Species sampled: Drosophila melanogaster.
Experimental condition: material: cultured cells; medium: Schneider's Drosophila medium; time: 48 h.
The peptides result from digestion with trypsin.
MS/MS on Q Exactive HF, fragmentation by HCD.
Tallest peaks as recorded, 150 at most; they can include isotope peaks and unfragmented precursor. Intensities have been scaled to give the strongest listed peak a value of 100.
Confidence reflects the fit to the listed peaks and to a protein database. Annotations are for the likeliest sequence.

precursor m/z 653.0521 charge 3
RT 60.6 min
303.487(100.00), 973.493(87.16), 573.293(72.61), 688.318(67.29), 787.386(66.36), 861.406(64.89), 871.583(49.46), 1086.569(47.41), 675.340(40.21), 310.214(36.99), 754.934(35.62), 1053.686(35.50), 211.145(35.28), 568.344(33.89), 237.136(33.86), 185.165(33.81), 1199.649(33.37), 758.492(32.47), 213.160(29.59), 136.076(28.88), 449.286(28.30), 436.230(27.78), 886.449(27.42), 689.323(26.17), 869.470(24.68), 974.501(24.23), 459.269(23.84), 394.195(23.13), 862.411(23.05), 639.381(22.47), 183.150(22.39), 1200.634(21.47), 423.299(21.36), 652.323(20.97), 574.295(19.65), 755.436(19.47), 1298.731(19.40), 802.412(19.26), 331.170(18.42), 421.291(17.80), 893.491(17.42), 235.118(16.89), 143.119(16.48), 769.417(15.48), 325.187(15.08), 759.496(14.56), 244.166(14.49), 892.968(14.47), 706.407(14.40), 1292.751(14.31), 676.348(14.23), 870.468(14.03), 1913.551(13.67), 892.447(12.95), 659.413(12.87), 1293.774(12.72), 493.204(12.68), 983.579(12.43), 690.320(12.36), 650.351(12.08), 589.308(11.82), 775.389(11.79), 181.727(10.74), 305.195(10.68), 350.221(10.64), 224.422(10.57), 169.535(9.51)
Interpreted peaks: int(PL-CO) = 183.150 | a2 = 185.165 | int(PL) = 211.145 | b2 = 213.160 | int(HP) = 235.118 | int(VH) = 237.136 | int(PLV) = 310.214 | int(IVH) = 350.221 | y6++ = 394.195 | a4 = 421.291 | int(PLVL) = 423.299 | y3 = 436.230 | b4 = 449.286 | y4 = 573.293 | y4 isotope = 574.295 | y5 = 688.318 | y5 isotope = 689.323 | y5 2nd isotope = 690.320 | y12++ = 706.407 | y13++ = 754.934 | y13++ isotope = 755.436 | b7 = 758.492 | b7 isotope = 759.496 | y6 = 787.386 | b8 = 871.583 | y7 = 886.449 | y8 = 973.493 | y8 isotope = 974.501 | b10-H2O = 1053.686 | y9 = 1086.569 | y10 = 1199.649 | y11 = 1298.731
Suggested sequence: VIVHPLVLLSVVDHFNR, near certain
Mods: none; Calculated monoisotopic mass: 1956.1309 Da; Explained intensity: 59%; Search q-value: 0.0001; Protein's organism: Drosophila melanogaster; Observed mass: 1956.134 Da; Order not fixed by the main ion series: V1-I2, V3-H4, F15-R17